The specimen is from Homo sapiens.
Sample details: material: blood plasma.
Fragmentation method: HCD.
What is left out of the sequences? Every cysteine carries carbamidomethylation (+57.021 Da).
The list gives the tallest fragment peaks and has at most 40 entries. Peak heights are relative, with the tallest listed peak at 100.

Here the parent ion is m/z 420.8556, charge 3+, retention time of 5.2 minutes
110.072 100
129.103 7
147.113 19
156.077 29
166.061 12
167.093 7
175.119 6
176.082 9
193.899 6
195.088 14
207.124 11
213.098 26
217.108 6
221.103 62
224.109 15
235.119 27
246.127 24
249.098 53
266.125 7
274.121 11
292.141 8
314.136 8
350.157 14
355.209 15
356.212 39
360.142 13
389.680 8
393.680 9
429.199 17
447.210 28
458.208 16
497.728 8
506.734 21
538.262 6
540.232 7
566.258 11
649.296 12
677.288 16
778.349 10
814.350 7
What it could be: {"[Gln->pyro-Glu]-QHPHGHHPHGH": "very strong, 99%"}
Molecular formula: C55H69N23O13 | Monoisotopic mass: 1259.5445 Da | Precursor mass error: +0.4 ppm | Bonds covered: 9 of 10
Assignments:
imm H 110.07
y(1)+ 156.08
y(2)-H2O+ 195.09
HP-CO internal 207.12
y(2)+ 213.10
a(2)+ 221.10
y(4)++ 224.11
HP internal 235.12
b(2)+ 249.10
PHG internal 292.14
y(3)+ 350.16
y(7)++ 389.68
y(4)-H2O+ 429.20
y(4)+ 447.21
y(8)++ 458.21
y(9)++ 506.73
b(5)+ 540.23
PHGHH internal 566.26
a(6)+ 649.30
b(6)+ 677.29
y(7)+ 778.35
b(7)+ 814.35